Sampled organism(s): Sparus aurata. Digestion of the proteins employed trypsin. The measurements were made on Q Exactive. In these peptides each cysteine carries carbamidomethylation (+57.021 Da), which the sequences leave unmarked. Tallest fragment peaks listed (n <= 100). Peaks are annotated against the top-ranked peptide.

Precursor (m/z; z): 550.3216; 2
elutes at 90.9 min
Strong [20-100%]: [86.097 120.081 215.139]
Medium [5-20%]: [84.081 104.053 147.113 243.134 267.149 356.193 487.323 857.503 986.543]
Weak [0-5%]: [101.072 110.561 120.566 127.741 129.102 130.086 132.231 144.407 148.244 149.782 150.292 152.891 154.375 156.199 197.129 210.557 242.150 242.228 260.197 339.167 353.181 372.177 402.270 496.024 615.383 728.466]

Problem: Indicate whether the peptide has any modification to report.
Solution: No, none.

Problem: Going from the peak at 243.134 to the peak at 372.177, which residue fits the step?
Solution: The step is 129.043; glutamate (E) has residue mass 129.043 and matches it.

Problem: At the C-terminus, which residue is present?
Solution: Lysine [K].

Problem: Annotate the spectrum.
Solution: 147.113: y1+ | 260.197: y2+ | 487.323: y4+ | 615.383: y5+ | 728.466: y6+ | 857.503: y7+ | 986.543: y8+ | 243.134: b2+ | 372.177: b3+ | 129.102: y1-H2O+ | 130.086: y1-NH3+ | 215.139: a2+ | 242.150: int LQ | 356.193: int LQN | 84.081: imm. K-NH3 | 86.097: imm. L/I | 101.072: imm. Q

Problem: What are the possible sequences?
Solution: IEELQNLLK 99%

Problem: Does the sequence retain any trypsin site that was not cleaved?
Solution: It has none.

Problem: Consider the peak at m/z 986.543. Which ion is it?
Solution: The peak at m/z 986.543 belongs to y8+, i.e. the last 8 residues (EELQNLLK), charge 1+.